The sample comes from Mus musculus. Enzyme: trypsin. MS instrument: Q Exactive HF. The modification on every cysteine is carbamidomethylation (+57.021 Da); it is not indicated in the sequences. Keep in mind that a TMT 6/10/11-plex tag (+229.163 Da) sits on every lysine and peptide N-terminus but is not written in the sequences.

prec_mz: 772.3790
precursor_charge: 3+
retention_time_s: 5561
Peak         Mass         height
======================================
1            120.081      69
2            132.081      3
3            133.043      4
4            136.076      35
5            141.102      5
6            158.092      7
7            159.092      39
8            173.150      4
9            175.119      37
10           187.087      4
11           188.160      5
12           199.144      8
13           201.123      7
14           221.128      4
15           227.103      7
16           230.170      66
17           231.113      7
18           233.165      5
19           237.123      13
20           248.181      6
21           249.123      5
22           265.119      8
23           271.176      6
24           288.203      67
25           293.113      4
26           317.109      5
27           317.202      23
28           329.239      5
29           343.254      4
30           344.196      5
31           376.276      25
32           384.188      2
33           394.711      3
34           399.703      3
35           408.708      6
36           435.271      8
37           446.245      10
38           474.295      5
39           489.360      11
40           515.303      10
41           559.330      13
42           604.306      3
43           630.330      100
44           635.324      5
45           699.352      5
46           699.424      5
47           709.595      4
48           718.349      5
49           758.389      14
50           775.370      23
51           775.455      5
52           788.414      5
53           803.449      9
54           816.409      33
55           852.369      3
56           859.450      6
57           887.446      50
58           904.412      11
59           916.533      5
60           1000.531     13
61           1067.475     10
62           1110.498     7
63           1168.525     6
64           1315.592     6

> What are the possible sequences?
{"SPTDWALFTYEGNSNDIR": "99%"}

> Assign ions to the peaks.
F immonium at 120.081; Y immonium at 136.076; y1-NH3 at 158.092; W immonium at 159.092; y1 at 175.119; FT-CO internal at 221.128; whole tag at 230.170; FT-H2O internal at 231.113; TY-CO internal at 237.123; FT internal at 249.123; TY internal at 265.119; y2-NH3 at 271.176; y2 at 288.203; YE internal at 293.113; SND internal at 317.109; b1 at 317.202; b3 at 515.303; y5 at 604.306; b4 at 630.330; y6 at 718.349; y7 at 775.370; a5 at 788.414; b5 at 816.409; a6 at 859.450; b6 at 887.446; y8 at 904.412; b7 at 1000.531; y9 at 1067.475; y10 at 1168.525; y11 at 1315.592

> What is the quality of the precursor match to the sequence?
From the calculated m/z, 772.3762, an error of +3.6 ppm follows.